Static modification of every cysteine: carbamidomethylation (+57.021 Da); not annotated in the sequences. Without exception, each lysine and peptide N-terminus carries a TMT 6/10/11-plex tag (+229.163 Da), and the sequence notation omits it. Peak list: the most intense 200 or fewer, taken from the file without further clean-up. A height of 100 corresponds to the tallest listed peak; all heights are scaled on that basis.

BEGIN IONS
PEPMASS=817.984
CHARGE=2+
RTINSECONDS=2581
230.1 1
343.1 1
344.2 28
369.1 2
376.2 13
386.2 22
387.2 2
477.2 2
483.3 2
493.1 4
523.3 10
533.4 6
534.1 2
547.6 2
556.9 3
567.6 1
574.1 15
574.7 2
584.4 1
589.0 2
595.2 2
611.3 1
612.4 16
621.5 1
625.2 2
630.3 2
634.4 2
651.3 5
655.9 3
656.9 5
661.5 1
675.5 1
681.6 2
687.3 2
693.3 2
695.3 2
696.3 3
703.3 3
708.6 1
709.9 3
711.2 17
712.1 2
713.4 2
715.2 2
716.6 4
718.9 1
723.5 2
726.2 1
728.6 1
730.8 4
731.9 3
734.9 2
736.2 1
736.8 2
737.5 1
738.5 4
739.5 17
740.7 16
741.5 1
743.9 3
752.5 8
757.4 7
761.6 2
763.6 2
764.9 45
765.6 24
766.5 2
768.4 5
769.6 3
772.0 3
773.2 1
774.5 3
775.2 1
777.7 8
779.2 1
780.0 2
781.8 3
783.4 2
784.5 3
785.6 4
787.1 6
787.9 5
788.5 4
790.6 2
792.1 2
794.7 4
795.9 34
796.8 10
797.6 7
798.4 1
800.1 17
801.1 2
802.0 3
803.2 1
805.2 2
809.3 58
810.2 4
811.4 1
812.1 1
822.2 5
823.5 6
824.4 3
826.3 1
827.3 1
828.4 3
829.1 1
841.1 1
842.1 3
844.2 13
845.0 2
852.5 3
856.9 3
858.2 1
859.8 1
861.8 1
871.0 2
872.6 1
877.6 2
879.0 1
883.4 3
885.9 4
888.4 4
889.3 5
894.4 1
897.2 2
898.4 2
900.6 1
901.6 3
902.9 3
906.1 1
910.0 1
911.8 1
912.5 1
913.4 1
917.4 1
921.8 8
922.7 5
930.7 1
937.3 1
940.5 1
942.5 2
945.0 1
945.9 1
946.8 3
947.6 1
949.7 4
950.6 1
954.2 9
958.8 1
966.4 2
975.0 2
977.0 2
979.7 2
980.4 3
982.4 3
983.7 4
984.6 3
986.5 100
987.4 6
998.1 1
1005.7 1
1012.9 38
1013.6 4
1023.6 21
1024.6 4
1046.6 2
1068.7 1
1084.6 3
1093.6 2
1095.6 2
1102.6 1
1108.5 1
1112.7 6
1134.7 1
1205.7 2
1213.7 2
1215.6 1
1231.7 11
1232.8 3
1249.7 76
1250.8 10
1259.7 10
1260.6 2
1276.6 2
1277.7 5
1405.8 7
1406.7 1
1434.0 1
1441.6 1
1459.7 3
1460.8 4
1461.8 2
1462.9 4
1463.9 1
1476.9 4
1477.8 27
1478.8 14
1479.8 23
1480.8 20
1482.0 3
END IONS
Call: RPETVATQFK
ID confidence: firm
Molecular formula: C68[13C]8H125N17[15N]2O20
Bond coverage: 8 of 9
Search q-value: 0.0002
Protein's organism: Homo sapiens
Neutral mass: 1633.953 Da
What each peak is:
1249.7 y(9)
809.3 p-H2O 2+
386.2 b(1)
1023.6 y(7)
612.4 b(3)
376.2 y(1)
1231.7 y(9)-H2O or a(9)
1250.8 y(9) M+1
1259.7 b(9)
523.3 y(2)
752.5 y(4)
1112.7 b(8)
823.5 y(5)
651.3 y(3)
1024.6 y(7) M+1
824.4 y(5) M+1
784.5 a(5)
984.6 b(7)
883.4 b(6)
1084.6 a(8)
695.3 b(4)-H2O
483.3 b(2)
387.2 b(1) M+1
1260.6 b(9) M+1

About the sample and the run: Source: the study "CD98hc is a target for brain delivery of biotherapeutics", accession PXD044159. The sample analysed here came from Homo sapiens. Cleaved with trypsin. The spectra come from Orbitrap Fusion, and fragmentation was by CID. MS2 resolution: low (0.5 m/z tolerance).